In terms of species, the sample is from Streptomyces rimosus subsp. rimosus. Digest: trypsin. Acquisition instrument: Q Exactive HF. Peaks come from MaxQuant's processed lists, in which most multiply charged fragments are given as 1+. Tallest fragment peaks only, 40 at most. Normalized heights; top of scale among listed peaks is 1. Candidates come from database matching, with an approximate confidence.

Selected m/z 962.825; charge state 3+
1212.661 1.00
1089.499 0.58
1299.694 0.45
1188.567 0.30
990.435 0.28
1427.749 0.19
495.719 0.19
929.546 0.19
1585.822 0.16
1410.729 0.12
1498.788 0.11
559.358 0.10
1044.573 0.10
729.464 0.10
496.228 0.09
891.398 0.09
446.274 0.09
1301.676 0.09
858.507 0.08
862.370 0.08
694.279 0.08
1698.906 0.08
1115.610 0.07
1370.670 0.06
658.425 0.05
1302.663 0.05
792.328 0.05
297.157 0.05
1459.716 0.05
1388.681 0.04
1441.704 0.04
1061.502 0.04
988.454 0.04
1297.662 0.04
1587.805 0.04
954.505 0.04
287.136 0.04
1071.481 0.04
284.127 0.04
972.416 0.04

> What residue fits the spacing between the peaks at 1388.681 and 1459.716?
It works out to 71.035, which fits alanine (A) (residue mass 71.037).

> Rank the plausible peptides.
TPHNDEPAQVVLSAQSPADAEAVLGTLR
Estimated confidence: 99%

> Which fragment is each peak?
  446.274 y(4)
  559.358 y(5)
  658.425 y(6)
  729.464 y(7)
  858.507 y(8)
  929.546 y(9)
  1044.573 y(10)
  1115.610 y(11)
  1212.661 y(12)
  1299.694 y(13)
  1427.749 y(14)
  1498.788 y(15)
  1585.822 y(16)
  1698.906 y(17)
  694.279 b(6)
  862.370 b(8)
  990.435 b(9)
  495.719 b(9) 2+
  1089.499 b(10)
  1188.567 b(11)
  1388.681 b(13)
  1459.716 b(14)
  1410.729 y(14)-NH3
  972.416 b(9)-H2O
  1071.481 b(10)-H2O
  1370.670 b(13)-H2O
  1441.704 b(14)-H2O
  1061.502 a(10)
  284.127 internal-PAD
  287.136 internal-SAQ
  297.157 internal-PAQ

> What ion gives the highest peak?
m/z 1212.661 is due to y(12), that is, the last 12 residues (PADAEAVLGTLR), charge 1+.